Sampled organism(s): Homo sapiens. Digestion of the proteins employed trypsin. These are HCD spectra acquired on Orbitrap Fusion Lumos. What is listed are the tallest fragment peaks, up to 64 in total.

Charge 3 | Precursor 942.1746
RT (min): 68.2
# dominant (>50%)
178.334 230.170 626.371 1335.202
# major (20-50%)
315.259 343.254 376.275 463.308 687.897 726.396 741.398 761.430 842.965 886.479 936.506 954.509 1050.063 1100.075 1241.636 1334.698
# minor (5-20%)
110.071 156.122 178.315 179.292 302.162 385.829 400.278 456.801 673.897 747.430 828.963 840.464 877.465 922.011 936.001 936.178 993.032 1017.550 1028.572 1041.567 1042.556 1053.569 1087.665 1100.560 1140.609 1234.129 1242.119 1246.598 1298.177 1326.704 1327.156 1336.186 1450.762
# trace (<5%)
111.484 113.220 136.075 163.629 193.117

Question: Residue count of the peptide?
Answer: The peptide has 18 residues.

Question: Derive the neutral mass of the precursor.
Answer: By the relation M = (m/z − 1.00728) × 3, M is 2823.502 Da.

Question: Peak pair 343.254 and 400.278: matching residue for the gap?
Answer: Measured gap 57.024 versus residue mass 57.021: a match to glycine (G).

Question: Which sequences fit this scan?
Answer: (tmt)-LGPNDQYK(tmt)FYSVNVDYSK(tmt) (0.99)

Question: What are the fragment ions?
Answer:
mz,ion
136.075,Imm-Y
230.170,cleaved tag
315.259,a1
343.254,b1
376.275,y1
400.278,b2
463.308,y2
626.371,y3
687.897,b8^2
726.396,b5
741.398,y4
761.430,b9^2
840.464,y5
842.965,b10^2
877.465,b11-18^2
886.479,b11^2
936.001,b12^2
936.178,parent-18^3
936.506,parent-17^3
954.509,y6
993.032,b13^2
1041.567,y13-17^2
1042.556,b14^2
1050.063,y13^2
1053.569,y7
1100.075,b15^2
1140.609,y8
1241.636,y17^2
1450.762,y10

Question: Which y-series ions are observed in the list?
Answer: y1, y2, y3, y4, y5, y6, y7, y8, y10, y13 and y17.